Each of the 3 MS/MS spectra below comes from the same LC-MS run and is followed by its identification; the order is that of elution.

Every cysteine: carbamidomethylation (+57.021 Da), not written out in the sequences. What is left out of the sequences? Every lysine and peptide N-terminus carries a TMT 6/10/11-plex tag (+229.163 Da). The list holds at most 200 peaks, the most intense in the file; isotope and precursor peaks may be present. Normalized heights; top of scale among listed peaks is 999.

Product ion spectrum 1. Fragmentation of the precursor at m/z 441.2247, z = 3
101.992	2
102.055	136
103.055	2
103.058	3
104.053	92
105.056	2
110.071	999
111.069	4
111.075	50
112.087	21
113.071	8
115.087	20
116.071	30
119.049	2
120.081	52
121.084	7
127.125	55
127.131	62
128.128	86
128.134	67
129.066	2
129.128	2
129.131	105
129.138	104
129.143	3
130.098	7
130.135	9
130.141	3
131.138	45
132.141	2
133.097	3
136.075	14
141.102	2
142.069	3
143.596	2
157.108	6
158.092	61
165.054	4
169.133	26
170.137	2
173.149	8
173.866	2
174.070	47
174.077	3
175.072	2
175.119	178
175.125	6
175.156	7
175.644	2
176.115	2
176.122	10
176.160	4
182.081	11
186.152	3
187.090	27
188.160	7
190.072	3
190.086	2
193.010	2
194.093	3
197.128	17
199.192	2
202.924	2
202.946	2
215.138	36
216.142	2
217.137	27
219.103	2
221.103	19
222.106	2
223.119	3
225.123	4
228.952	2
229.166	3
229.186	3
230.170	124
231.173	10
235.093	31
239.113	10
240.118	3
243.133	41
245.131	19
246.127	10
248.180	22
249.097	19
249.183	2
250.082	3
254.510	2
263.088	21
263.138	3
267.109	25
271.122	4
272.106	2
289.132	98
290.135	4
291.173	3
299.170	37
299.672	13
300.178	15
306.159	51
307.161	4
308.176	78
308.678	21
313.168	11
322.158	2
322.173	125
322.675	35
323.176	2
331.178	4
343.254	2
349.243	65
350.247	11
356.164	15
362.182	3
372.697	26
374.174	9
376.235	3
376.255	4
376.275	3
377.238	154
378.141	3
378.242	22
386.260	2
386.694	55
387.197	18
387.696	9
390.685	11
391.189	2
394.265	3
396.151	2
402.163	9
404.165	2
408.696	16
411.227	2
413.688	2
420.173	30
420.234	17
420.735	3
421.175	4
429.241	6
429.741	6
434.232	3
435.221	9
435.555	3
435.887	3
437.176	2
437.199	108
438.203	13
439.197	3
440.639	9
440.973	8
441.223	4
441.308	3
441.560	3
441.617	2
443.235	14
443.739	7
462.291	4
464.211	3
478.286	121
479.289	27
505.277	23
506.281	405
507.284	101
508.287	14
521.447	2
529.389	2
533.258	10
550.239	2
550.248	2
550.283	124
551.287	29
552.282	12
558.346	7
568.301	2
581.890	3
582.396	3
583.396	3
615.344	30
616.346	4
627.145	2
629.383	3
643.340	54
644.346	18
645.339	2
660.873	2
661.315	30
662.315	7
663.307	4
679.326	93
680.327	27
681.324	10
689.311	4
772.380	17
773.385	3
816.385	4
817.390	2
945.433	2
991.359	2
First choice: FEHELMMR (prob. 0.99)
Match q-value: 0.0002 | Neutral mass: 1320.652 Da
Labelled peaks: 102.055 [imm E] | 103.058 [imm E 13C] | 104.053 [imm M] | 105.056 [imm M 13C] | 110.071 [imm H] | 111.075 [imm H 13C] | 112.087 [imm R-17] | 120.081 [imm F] | 121.084 [imm F 13C] | 127.125 [reporter ion] | 127.131 [reporter ion] | 128.128 [reporter ion] | 128.134 [reporter ion] | 129.128 [reporter ion] | 129.131 [reporter ion] | 129.138 [reporter ion] | 129.143 [reporter ion] | 130.135 [reporter ion] | 130.141 [reporter ion] | 131.138 [reporter ion] | 132.141 [reporter ion 13C] | 157.108 [y1-18] | 158.092 [y1-17] | 175.119 [y1] | 215.138 [internal EL-28] | 216.142 [internal EL-28 13C] | 217.137 [internal LM-28] | 219.103 [y3^2] | 225.123 [internal EL-18] | 230.170 [whole tag] | 231.173 [whole tag 13C] | 235.093 [internal MM-28] | 239.113 [internal EH-28] | 240.118 [internal EH-28 13C] | 243.133 [internal EL] | 245.131 [internal LM] | 249.097 [internal EH-18] | 263.088 [internal MM] | 267.109 [internal EH] | 289.132 [y2-17] | 290.135 [y2-17 13C] | 306.159 [y2] | 307.161 [y2 13C] | 313.168 [b3-18^2] | 322.173 [b3^2] | 322.675 [b3^2 13C] | 323.176 [b3^2 13C2] | 349.243 [a1] | 350.247 [a1 13C] | 356.164 [internal ELM-18] | 374.174 [internal ELM] | 377.238 [b1] | 378.141 [internal EHE-18] | 378.242 [b1 13C] | 386.694 [b4^2] | 387.197 [b4^2 13C] | 387.696 [b4^2 13C2] | 396.151 [internal EHE] | 408.696 [y6^2] | 420.173 [y3-17] | 421.175 [y3-17 13C] | 434.232 [b5-18^2] | 435.221 [parent-18^3] | 435.555 [parent-18^3 13C] | 435.887 [parent-18^3 13C2] | 437.199 [y3] | 438.203 [y3 13C] | 441.223 [parent^3] | 441.560 [parent^3 13C] | 443.235 [b5^2] | 443.739 [b5^2 13C] | 464.211 [y7-18^2] | 478.286 [a2] | 479.289 [a2 13C] | 506.281 [b2] | 507.284 [b2 13C] | 508.287 [b2 13C2] | 533.258 [y4-17] | 550.283 [y4] | 551.287 [y4 13C] | 615.344 [a3] | 616.346 [a3 13C] | 643.340 [b3] | 644.346 [b3 13C] | 661.315 [y5-18] | 662.315 [y5-18 13C] | 679.326 [y5] | 680.327 [y5 13C] | 772.380 [b4] | 773.385 [b4 13C] | 816.385 [y6] | 817.390 [y6 13C] | 945.433 [y7]

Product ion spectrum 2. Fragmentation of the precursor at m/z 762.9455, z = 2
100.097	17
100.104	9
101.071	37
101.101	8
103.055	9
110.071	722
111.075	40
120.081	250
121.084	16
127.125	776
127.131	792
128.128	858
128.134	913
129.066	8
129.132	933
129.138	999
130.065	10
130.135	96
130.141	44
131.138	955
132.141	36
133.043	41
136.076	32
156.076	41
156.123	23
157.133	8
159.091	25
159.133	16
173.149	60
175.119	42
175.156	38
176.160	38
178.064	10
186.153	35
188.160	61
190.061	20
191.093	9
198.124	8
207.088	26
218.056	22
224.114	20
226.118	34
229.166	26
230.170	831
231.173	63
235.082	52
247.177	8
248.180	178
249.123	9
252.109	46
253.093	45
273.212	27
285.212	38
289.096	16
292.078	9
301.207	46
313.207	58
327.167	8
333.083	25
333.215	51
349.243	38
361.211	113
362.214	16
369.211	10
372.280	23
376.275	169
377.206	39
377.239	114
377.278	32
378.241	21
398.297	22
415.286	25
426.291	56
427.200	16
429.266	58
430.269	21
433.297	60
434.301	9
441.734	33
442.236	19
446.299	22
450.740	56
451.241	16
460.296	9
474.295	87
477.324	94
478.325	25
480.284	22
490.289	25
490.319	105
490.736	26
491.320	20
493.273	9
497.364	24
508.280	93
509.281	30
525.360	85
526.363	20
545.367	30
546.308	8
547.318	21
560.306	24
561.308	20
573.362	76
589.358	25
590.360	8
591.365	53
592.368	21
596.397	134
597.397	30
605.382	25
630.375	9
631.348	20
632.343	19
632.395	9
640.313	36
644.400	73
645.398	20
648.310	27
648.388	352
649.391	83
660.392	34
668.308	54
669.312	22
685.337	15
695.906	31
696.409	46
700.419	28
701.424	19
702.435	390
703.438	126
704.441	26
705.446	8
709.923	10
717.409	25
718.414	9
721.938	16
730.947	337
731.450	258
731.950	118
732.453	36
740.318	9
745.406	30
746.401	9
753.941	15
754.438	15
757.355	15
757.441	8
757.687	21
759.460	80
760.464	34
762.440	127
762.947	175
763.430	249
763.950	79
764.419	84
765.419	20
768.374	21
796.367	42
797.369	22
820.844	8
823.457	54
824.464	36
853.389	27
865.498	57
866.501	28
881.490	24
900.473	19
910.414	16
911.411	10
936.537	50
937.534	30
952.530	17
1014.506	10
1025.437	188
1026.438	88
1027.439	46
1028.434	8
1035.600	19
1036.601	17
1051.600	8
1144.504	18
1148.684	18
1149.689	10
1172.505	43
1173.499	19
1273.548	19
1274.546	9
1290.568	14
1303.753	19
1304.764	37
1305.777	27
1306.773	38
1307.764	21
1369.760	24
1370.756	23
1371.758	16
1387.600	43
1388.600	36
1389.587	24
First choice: M[Oxidation]LVAYPQTK (prob. 0.90)
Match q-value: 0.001 | Neutral mass: 1523.876 Da
Labelled peaks: 101.071 [imm Q] | 127.125 [reporter ion] | 127.131 [reporter ion] | 128.128 [reporter ion] | 128.134 [reporter ion] | 129.132 [reporter ion] | 129.138 [reporter ion] | 130.135 [reporter ion] | 130.141 [reporter ion] | 131.138 [reporter ion] | 132.141 [reporter ion 13C] | 136.076 [imm Y] | 230.170 [whole tag] | 231.173 [whole tag 13C] | 376.275 [y1] | 377.206 [b1] | 377.278 [y1 13C] | 426.291 [b2-64] | 460.296 [y2-17] | 477.324 [y2] | 478.325 [y2 13C] | 490.289 [b2] | 525.360 [b3-64] | 526.363 [b3-64 13C] | 589.358 [b3] | 590.360 [b3 13C] | 596.397 [b4-64] | 597.397 [b4-64 13C] | 605.382 [y3] | 660.392 [b4] | 702.435 [y4] | 703.438 [y4 13C] | 704.441 [y4 13C2] | 705.446 [y4 13C3] | 730.947 [parent-64^2] | 731.450 [parent-64^2 13C] | 731.950 [parent-64^2 13C2] | 732.453 [parent-64^2 13C3] | 753.941 [parent-18^2] | 754.438 [parent-18^2 13C] | 759.460 [b5-64] | 760.464 [b5-64 13C] | 762.947 [parent^2] | 823.457 [b5] | 824.464 [b5 13C] | 865.498 [y5] | 866.501 [y5 13C] | 936.537 [y6] | 937.534 [y6 13C] | 1035.600 [y7] | 1036.601 [y7 13C] | 1148.684 [y8] | 1149.689 [y8 13C]

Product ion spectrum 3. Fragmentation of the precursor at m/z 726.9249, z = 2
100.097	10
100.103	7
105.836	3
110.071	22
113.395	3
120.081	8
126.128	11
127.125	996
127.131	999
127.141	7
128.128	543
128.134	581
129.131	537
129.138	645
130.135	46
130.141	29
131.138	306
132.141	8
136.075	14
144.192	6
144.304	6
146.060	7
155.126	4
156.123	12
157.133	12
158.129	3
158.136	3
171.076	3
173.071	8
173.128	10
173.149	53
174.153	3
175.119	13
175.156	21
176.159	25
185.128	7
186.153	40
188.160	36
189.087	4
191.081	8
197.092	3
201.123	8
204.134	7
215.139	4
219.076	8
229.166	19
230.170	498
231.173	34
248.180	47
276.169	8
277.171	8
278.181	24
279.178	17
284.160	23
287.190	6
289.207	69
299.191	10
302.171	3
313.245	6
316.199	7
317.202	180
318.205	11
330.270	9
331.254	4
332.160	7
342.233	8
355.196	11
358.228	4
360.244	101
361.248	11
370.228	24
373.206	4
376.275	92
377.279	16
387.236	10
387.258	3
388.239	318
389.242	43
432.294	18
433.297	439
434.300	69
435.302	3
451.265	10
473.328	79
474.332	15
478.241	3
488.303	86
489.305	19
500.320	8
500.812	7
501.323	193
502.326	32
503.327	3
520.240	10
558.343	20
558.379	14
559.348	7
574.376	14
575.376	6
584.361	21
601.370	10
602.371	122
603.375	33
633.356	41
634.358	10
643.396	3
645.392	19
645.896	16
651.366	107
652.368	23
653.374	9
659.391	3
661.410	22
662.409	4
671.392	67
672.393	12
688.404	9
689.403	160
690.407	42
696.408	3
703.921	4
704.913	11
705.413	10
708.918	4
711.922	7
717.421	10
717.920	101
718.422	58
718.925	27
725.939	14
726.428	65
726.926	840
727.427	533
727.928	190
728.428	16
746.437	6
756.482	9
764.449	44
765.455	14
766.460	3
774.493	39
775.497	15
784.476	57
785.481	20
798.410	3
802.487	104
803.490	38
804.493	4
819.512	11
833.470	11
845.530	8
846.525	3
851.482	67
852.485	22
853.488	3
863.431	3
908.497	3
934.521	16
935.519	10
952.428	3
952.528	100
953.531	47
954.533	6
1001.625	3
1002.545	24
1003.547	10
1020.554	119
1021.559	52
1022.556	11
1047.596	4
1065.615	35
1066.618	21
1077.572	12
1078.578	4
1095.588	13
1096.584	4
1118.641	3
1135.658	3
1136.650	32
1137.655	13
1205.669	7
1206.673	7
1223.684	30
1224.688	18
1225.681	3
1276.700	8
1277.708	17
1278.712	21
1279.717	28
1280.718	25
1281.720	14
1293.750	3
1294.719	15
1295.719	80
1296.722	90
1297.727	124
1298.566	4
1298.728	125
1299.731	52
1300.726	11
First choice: TGITSIM[Oxidation]QK (prob. 0.95)
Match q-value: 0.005 | Neutral mass: 1451.835 Da
Labelled peaks: 126.128 [reporter ion] | 127.125 [reporter ion] | 127.131 [reporter ion] | 128.128 [reporter ion] | 128.134 [reporter ion] | 129.131 [reporter ion] | 129.138 [reporter ion] | 130.135 [reporter ion] | 130.141 [reporter ion] | 131.138 [reporter ion] | 132.141 [reporter ion 13C] | 230.170 [whole tag] | 231.173 [whole tag 13C] | 284.160 [internal ITS-18] | 302.171 [internal ITS] | 360.244 [a2] | 361.248 [a2 13C] | 370.228 [b2-18] | 376.275 [y1] | 377.279 [y1 13C] | 388.239 [b2] | 389.242 [b2 13C] | 473.328 [a3] | 474.332 [a3 13C] | 501.323 [b3] | 502.326 [b3 13C] | 503.327 [b3 13C2] | 574.376 [a4] | 575.376 [a4 13C] | 584.361 [b4-18] | 602.371 [b4] | 603.375 [b4 13C] | 633.356 [y3-18] | 634.358 [y3-18 13C] | 651.366 [y3] | 652.368 [y3 13C] | 653.374 [y3 13C2] | 661.410 [a5] | 662.409 [a5 13C] | 671.392 [b5-18] | 672.393 [b5-18 13C] | 689.403 [b5] | 690.407 [b5 13C] | 717.920 [parent-18^2] | 718.422 [parent-18^2 13C] | 718.925 [parent-18^2 13C2] | 726.926 [parent^2] | 727.427 [parent^2 13C] | 727.928 [parent^2 13C2] | 728.428 [parent^2 13C3] | 746.437 [y4-18] | 764.449 [y4] | 765.455 [y4 13C] | 766.460 [y4 13C2] | 774.493 [a6] | 775.497 [a6 13C] | 784.476 [b6-18] | 785.481 [b6-18 13C] | 802.487 [b6] | 803.490 [b6 13C] | 804.493 [b6 13C2] | 833.470 [y5-18] | 851.482 [y5] | 852.485 [y5 13C] | 853.488 [y5 13C2] | 934.521 [y6-18] | 935.519 [y6-18 13C] | 952.528 [y6] | 953.531 [y6 13C] | 954.533 [y6 13C2] | 1047.596 [y7-18] | 1065.615 [y7] | 1066.618 [y7 13C] | 1077.572 [b8] | 1078.578 [b8 13C]

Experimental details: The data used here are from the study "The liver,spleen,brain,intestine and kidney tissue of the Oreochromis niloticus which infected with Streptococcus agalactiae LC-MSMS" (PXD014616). Sample organism: Oreochromis niloticus niloticus. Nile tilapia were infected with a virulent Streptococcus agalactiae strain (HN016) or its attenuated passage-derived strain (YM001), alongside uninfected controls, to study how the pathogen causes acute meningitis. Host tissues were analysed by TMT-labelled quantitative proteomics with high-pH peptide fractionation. The sample: fraction: 10. Digestion: trypsin. Acquisition: HCD on Q Exactive.